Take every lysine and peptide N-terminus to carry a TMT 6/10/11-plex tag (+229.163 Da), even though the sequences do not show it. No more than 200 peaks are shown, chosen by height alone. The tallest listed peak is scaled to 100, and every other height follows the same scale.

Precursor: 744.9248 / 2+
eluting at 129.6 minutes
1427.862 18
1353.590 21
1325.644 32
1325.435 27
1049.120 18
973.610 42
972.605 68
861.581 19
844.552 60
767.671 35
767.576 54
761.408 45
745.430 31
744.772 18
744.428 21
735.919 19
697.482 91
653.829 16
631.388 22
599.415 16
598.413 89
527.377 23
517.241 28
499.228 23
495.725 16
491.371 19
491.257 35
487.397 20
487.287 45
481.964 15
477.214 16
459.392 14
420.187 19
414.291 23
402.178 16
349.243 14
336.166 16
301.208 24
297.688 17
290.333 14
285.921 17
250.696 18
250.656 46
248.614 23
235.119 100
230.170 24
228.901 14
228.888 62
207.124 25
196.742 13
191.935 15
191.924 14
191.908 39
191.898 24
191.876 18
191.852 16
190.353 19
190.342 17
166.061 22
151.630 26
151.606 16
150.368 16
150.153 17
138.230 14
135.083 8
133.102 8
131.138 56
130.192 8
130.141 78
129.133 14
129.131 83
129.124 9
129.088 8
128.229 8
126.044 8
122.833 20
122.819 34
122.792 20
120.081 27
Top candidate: AIIAVFQPHTY, 99%
Chemical formula: C69[13C]4H110N15[15N]O17 | Theoretical neutral mass: 1487.8339 Da | Mass error: +0.7 ppm | Matched intensity: 39% | Cleavages seen: 8 of 10 | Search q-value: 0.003 | From protein: UDP-N-acetylmuramate--L-alanine ligase (murC, A0AAX0K1A8) | Position in protein: 337-347 | Species: Lacticaseibacillus rhamnosus | Observed mass: 1487.835 Da | Cleavage: one end was not made by the enzyme
Labelled peaks:
m/z 120.081: immonium F
m/z 129.124: tag reporter
m/z 129.131: tag reporter
m/z 129.133: tag reporter
m/z 130.141: tag reporter
m/z 131.138: tag reporter
m/z 230.170: tag ion
m/z 301.208: b1
m/z 336.166: internal PHT
m/z 402.178: y3-H2O
m/z 414.291: b2
m/z 420.187: y3
m/z 499.228: y4-H2O
m/z 517.241: y4
m/z 527.377: b3
m/z 598.413: b4
m/z 599.415: b4 iso1
m/z 697.482: b5
m/z 735.919: p-H2O++
m/z 844.552: b6
m/z 972.605: b7
m/z 973.610: b7 iso1

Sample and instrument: Organism(s): Lacticaseibacillus rhamnosus. Proteins were subjected to digestion with trypsin. Fragmentation method: HCD.